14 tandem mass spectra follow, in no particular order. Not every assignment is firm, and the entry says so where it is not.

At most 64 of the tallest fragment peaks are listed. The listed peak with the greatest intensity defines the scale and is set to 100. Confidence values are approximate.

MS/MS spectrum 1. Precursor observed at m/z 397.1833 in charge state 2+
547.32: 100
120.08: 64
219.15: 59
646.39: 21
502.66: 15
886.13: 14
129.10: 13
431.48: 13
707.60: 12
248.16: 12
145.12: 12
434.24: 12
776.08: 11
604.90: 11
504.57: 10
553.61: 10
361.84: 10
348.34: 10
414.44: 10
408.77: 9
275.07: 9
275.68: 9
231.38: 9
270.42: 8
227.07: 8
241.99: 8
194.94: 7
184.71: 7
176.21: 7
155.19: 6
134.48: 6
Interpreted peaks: no ion series assigned
First choice: not identified

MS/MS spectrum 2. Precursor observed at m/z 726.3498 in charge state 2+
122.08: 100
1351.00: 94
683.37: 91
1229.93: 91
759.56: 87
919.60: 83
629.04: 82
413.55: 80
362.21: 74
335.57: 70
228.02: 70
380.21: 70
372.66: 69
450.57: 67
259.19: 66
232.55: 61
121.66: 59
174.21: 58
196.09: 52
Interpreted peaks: no ion series assigned
First choice: unidentified

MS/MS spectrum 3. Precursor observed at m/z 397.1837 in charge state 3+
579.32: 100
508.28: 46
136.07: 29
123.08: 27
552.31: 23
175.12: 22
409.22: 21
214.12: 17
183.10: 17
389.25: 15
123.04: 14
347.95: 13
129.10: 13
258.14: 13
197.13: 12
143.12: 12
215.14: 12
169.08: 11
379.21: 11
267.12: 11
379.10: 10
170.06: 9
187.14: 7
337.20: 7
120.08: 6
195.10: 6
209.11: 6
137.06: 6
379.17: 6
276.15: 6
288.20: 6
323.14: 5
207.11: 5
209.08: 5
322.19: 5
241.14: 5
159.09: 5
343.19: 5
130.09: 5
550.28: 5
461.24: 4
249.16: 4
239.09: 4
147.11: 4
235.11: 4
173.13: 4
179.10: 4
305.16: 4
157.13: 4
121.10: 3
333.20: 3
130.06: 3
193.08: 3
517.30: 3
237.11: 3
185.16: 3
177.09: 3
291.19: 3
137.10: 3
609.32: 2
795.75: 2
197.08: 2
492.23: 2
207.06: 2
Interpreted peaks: no ion series assigned
First choice: no peptide assigned

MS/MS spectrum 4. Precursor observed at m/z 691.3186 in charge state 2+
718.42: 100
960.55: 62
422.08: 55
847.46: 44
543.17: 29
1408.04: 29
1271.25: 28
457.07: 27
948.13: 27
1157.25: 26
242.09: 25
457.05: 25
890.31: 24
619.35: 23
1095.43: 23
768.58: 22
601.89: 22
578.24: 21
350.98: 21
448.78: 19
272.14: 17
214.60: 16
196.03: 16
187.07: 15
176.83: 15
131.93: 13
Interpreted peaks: no ion series assigned
First choice: unknown

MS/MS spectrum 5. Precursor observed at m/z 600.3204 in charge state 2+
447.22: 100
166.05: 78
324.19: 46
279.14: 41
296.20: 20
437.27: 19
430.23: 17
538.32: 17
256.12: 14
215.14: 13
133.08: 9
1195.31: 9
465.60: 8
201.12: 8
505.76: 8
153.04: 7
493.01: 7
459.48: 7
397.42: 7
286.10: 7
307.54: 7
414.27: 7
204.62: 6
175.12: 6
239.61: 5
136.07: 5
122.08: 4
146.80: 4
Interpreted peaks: no ion series assigned
First choice: not identified

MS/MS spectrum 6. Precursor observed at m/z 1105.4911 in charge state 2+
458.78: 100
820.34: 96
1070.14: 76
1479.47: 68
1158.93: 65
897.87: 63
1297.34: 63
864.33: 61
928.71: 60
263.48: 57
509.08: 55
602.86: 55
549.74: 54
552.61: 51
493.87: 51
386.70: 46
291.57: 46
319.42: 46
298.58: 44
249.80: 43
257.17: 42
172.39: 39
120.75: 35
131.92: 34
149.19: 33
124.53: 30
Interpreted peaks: no ion series assigned
First choice: unassigned

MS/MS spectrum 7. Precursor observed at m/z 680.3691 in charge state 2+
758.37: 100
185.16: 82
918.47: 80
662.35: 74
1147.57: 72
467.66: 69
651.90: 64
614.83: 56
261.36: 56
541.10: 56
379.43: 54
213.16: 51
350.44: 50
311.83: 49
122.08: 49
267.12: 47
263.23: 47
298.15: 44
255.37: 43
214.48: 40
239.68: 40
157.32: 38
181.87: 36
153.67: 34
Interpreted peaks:
918.47  y8
1147.57  y11
213.16  b2
614.83  y12-H2O^2+
185.16  a2
First choice: LVSAAGTGFFYVK
Confidence: 40%

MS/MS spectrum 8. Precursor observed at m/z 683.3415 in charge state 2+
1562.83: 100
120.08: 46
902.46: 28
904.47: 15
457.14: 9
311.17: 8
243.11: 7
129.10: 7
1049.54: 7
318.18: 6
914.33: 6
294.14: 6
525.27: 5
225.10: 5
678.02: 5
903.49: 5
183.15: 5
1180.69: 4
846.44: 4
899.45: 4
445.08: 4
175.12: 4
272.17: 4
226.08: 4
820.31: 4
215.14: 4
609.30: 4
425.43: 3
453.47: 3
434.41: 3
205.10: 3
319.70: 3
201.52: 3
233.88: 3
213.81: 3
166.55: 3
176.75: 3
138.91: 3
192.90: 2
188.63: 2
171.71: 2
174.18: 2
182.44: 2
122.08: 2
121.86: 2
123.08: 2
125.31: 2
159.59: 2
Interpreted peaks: no ion series assigned
First choice: unassigned

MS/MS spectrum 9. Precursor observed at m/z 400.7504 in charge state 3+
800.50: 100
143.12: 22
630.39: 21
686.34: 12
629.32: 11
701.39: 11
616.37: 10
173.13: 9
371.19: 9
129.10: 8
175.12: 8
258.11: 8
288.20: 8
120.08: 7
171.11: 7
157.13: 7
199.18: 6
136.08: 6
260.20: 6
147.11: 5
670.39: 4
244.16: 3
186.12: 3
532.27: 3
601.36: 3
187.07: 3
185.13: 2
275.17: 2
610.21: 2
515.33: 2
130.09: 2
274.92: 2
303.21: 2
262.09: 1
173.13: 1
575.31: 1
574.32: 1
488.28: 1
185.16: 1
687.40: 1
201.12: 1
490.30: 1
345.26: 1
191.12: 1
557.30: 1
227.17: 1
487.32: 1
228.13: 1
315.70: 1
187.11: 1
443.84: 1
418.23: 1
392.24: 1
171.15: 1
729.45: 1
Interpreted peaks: no ion series assigned
First choice: none found

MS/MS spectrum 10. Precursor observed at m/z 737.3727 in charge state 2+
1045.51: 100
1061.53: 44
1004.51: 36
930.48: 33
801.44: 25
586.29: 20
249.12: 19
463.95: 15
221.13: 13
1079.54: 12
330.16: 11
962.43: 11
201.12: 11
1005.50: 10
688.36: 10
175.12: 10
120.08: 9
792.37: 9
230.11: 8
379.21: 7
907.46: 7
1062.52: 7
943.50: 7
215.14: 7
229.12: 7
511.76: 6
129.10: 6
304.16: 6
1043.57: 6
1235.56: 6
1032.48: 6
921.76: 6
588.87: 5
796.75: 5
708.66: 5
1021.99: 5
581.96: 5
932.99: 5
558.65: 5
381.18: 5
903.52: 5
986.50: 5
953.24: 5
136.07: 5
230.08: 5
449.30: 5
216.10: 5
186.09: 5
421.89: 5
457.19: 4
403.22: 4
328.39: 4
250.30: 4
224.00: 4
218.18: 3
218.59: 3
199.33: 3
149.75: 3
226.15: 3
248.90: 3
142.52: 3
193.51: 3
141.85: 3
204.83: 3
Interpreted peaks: no ion series assigned
First choice: no peptide assigned

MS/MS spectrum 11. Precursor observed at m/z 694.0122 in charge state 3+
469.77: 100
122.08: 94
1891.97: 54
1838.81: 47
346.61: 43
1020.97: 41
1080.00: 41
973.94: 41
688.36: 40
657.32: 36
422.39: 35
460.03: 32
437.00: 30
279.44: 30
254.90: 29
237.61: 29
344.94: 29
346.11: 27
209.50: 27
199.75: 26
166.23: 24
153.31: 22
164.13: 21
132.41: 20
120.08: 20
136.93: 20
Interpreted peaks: no ion series assigned
First choice: no peptide assigned

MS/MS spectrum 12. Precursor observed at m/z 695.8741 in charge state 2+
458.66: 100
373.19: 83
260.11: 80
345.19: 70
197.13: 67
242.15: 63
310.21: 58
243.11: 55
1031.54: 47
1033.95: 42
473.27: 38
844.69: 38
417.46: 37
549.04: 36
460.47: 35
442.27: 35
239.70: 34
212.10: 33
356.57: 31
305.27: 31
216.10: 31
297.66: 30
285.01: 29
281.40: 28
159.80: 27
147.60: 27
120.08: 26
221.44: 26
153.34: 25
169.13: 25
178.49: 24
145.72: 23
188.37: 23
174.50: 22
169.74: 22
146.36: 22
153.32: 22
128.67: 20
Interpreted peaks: no ion series assigned
First choice: no peptide assigned

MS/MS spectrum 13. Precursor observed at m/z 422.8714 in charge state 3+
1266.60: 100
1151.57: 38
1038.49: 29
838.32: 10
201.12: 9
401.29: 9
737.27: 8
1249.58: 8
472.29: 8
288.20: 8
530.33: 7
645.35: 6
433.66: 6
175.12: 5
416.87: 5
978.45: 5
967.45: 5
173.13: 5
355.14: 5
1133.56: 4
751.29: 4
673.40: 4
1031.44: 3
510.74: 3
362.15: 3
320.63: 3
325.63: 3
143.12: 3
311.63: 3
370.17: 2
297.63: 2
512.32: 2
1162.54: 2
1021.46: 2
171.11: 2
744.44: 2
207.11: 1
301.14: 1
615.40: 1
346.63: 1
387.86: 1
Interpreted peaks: no ion series assigned
First choice: unidentified

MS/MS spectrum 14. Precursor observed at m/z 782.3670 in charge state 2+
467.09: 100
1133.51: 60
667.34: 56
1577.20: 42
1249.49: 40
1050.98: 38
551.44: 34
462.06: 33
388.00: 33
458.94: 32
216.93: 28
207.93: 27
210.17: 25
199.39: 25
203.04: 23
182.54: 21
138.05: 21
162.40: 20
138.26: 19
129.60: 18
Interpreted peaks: no ion series assigned
First choice: no reliable match

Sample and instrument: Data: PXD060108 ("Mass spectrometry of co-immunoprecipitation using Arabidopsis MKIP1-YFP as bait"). Sample source (organism): Arabidopsis thaliana. Soluble leaf proteins immunoprecipitated with anti-YFP µMACS beads; TCA precipitation, microwave trypsin digestion, optional Phoenix cleanup; nanoAcquity C18 90-min gradient, Q Exactive DDA top12 HCD; MaxQuant. The proteins underwent trypsin digestion. Spectrometer: Q Exactive. Processing: isotope clusters collapsed and converted to charge 1; other peaks left as measured.